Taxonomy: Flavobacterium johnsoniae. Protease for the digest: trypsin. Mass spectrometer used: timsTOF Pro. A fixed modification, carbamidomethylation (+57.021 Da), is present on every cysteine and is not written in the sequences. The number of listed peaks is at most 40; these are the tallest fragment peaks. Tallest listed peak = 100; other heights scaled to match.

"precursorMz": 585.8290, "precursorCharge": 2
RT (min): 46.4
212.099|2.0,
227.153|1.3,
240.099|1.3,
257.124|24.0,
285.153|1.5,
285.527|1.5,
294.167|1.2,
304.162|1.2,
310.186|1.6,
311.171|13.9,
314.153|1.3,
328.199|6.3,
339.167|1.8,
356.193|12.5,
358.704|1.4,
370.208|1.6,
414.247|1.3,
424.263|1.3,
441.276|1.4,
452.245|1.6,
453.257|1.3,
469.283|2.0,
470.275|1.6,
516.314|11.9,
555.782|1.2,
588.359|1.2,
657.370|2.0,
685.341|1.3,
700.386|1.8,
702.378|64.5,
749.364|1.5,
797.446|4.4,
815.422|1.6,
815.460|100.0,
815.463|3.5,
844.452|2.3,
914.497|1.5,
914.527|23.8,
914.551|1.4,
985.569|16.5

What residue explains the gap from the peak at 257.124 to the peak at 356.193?
Peak-to-peak difference 99.069; matches valine (V), residue mass 99.068.

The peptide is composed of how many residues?
Residue count: 11.

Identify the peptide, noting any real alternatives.
* ANAVLN[Deamidated]ALVER (probable)

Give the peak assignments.
- 304.162: y2+
- 516.314: y4+
- 702.378: y6+
- 815.463: y7+
- 914.527: y8+
- 985.569: y9+
- 257.124: b3+
- 356.193: b4+
- 797.446: y7-H2O+
- 240.099: b3-NH3+
- 339.167: b4-NH3+
- 328.199: a4+